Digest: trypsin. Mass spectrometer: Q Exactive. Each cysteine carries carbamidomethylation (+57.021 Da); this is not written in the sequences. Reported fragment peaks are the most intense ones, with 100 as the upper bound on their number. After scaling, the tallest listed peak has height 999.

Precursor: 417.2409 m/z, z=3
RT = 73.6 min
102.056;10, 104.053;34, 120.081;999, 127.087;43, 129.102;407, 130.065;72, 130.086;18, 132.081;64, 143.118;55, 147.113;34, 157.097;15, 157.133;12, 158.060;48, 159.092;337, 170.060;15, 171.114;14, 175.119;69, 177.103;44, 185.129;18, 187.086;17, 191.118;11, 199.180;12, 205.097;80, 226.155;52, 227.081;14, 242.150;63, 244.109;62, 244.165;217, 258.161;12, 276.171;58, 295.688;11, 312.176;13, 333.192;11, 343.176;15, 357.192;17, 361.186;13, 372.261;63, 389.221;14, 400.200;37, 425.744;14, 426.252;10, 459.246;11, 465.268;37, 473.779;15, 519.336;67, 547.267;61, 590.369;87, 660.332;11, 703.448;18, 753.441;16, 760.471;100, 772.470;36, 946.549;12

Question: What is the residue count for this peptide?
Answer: Length: 11 residues.

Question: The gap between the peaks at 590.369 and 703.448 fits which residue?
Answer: Delta = 113.079; match: leucine or isoleucine (L/I) (residue mass 113.084).

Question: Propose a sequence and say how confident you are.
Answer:
1. FGVWGLAFKPK (prob. 99%)

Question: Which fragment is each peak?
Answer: 120.08 -> immonium F, 129.10 -> y1-H2O, 130.09 -> y1-NH3, 143.12 -> internal GL-CO, 147.11 -> y1, 157.10 -> internal GV, 157.13 -> internal LA-CO, 159.09 -> immonium W, 171.11 -> internal GL, 177.10 -> a2, 185.13 -> internal LA, 187.09 -> b2-H2O, 205.10 -> b2, 226.16 -> y2-H2O, 242.15 -> internal GLA, 244.11 -> internal WG, 244.17 -> y2, 276.17 -> a3, 295.69 -> y5++, 343.18 -> internal GVW, 357.19 -> internal WGL, 372.26 -> y3, 389.22 -> internal GLAF, 400.20 -> internal GVWG, 465.27 -> y8-NH3++, 473.78 -> y8++, 547.27 -> b5, 590.37 -> y5, 703.45 -> y6, 760.47 -> y7, 946.55 -> y8

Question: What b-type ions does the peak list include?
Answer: b2 and b5.

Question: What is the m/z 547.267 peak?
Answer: The ion b5 gives the peak at m/z 547.267; it corresponds to the first 5 residues (FGVWG), charge 1+.

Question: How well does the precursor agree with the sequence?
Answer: The error is -0.8 ppm, given a calculated m/z of 417.2412.

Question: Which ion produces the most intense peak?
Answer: Identity of m/z 120.081: immonium F - the immonium ion of phenylalanine.